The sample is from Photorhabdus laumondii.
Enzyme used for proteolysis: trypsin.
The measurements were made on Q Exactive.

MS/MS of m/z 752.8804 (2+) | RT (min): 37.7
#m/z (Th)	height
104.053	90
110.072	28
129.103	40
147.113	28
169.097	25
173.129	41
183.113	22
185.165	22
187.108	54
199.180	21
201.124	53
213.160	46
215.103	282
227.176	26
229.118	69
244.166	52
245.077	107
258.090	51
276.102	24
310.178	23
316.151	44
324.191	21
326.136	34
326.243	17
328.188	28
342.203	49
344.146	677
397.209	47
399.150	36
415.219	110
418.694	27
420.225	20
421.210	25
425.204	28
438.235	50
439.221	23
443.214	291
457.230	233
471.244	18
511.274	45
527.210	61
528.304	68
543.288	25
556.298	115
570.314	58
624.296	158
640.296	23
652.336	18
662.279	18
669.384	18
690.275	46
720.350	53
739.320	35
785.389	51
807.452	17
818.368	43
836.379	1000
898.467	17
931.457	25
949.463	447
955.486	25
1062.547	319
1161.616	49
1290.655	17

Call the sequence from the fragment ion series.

Taking the precursor at m/z 752.8804 with its charge of 2+, we get a neutral mass of 1503.746 Da.

The y ions, taken from the C-terminus, build up from water plus a proton (19.018):
y1 147.113: +128.095 = K
y2 310.178: +163.065 = Y
y3 438.235: +128.057 = Q
y? 624.296: +186.061 = a gap that fits W, or A + D, or E + G (order open)
y? 739.320: +115.024 = D
y? 836.379: +97.059 = P
y? 949.463: +113.084 = L/I
y? 1062.547: +113.084 = L/I
y? 1161.616: +99.069 = V
y? 1290.655: +129.039 = E
Gap between the last y ion and the whole peptide (MH+): 214.10 = a gap that fits D + V (order open)

Reading from the N-terminal end, the b series starts at a proton (1.007):
b2 215.103: +214.096 = a gap that fits D + V (order open)
b3 344.146: +129.043 = E
b4 443.214: +99.068 = V
b5 556.298: +113.084 = L/I
b6 669.384: +113.086 = L/I

Together the steps give [gap 214.096]EVLLPD[gap 186.061]QYK, with each open stretch written as its mass. Leu and Ile weigh the same, so both are written L.

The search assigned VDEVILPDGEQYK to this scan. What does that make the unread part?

VD accounts for the 214.096 gap (calc. 214.095).
GE accounts for the 186.061 gap (calc. 186.064).
The whole peptide comes to 1503.746 Da, against 1503.746 measured.

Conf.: 99%
Peak identities: y1-H2O+ (129.103), y1+ (147.113), internal VI-CO (185.165), a2+ (187.108), internal IL-CO (199.180), internal EV-CO (201.124), internal VI (213.160), b2+ (215.103), internal IL (227.176), internal EV (229.118), internal DE (245.077), y2+ (310.178), a3+ (316.151), internal EVI-H2O (324.191), b3-H2O+ (326.136), internal VIL (326.243), internal EVI (342.203), b3+ (344.146), internal PDGE (399.150), a4+ (415.219), y7++ (418.694), y3-H2O+ (420.225), y3-NH3+ (421.210), b4-H2O+ (425.204), y3+ (438.235), b4+ (443.214), internal DEVI (457.230), internal PDGEQ (527.210), a5+ (528.304), b5+ (556.298), y5+ (624.296), b6+ (669.384), internal PDGEQY (690.275), y6+ (739.320), y7-H2O+ (818.368), y7+ (836.379), y8-H2O+ (931.457), y8+ (949.463), y9+ (1062.547), y10+ (1161.616), y11+ (1290.655)